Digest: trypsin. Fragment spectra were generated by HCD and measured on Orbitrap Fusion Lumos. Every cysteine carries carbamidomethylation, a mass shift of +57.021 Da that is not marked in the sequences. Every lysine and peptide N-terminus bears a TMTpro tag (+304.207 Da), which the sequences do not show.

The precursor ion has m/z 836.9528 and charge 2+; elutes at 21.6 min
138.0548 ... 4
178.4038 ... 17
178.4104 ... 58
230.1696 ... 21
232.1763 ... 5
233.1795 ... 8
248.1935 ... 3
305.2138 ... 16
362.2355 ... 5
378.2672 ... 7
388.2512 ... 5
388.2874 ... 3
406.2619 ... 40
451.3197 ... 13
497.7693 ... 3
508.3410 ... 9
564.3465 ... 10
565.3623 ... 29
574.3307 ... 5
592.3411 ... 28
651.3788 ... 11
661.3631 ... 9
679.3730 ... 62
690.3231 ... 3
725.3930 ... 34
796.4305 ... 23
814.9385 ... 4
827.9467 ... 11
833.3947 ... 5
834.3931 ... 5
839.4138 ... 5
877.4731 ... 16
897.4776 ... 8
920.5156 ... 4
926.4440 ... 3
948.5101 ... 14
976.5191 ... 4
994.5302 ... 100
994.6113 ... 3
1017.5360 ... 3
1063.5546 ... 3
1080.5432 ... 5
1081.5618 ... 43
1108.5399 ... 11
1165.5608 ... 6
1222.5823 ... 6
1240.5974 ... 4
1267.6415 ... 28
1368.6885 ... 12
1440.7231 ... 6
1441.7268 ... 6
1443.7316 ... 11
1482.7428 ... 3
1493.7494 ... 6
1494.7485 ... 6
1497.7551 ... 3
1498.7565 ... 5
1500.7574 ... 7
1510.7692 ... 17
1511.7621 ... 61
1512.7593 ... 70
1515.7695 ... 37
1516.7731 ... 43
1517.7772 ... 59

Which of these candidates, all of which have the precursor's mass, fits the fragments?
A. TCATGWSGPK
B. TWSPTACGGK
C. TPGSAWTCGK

B.

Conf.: 99%
Identified fragments: 305.2138 tag ion, 378.2672 a1, 406.2619 b1, 451.3197 y1, 497.7693 y7++, 508.3410 y2, 564.3465 a2, 565.3623 y3, 574.3307 b2-H2O, 592.3411 b2, 651.3788 a3, 661.3631 b3-H2O, 679.3730 b3, 725.3930 y4, 796.4305 y5, 827.9467 precursor-H2O++, 877.4731 b5, 897.4776 y6, 920.5156 a6, 948.5101 b6, 976.5191 y7-H2O, 994.5302 y7, 1063.5546 y8-H2O, 1080.5432 a7, 1081.5618 y8, 1108.5399 b7, 1165.5608 b8, 1222.5823 b9, 1267.6415 y9